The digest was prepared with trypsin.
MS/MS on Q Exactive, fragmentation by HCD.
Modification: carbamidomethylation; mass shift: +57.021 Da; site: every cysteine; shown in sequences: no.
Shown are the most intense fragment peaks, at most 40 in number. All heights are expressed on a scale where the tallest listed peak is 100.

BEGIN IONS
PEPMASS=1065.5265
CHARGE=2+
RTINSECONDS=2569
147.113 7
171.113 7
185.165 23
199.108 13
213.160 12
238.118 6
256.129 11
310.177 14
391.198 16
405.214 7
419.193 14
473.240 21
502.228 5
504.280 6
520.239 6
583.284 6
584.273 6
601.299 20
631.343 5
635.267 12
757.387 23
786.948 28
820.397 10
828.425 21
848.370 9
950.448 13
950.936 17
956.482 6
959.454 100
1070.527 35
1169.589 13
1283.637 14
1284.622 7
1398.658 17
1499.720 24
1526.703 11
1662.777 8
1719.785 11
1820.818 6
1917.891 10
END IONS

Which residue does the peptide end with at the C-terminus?
It is lysine (K).

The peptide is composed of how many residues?
Number of residues: 19.

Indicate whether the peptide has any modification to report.
No reportable modification.

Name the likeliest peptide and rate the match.
VLPTGYTDNVNQAGVQYYK
ID confidence: 0.99

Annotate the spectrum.
147.11 (y1), 171.11 (PT-CO internal), 185.17 (a2), 199.11 (PT internal), 213.16 (b2), 238.12 (PTG-H2O internal), 256.13 (PTG internal), 310.18 (y2), 391.20 (VQY internal), 419.19 (PTGY internal), 473.24 (y3), 520.24 (PTGYT internal), 583.28 (y4-H2O), 584.27 (y4-NH3), 601.30 (y4), 631.34 (b6), 635.27 (PTGYTD internal), 757.39 (y6), 828.43 (y7), 950.45 (y17-H2O^2), 950.94 (y17-NH3^2), 956.48 (y8), 959.45 (y17^2), 1070.53 (y9), 1169.59 (y10), 1283.64 (y11), 1284.62 (b12-H2O), 1398.66 (y12), 1499.72 (y13), 1662.78 (y14), 1719.79 (y15), 1917.89 (y17)

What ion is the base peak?
m/z 959.454 = y17^2; the last 17 residues (PTGYTDNVNQAGVQYYK), charge 2+.

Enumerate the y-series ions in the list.
y1, y2, y3, y4, y6, y7, y8, y9, y10, y11, y12, y13, y14, y15 and y17.

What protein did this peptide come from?
beta-glucosidase (PSYICH_LOCUS1060, A0A9P0G6W1), residues 105 to 123 (other genes whose proteins hold it: 2).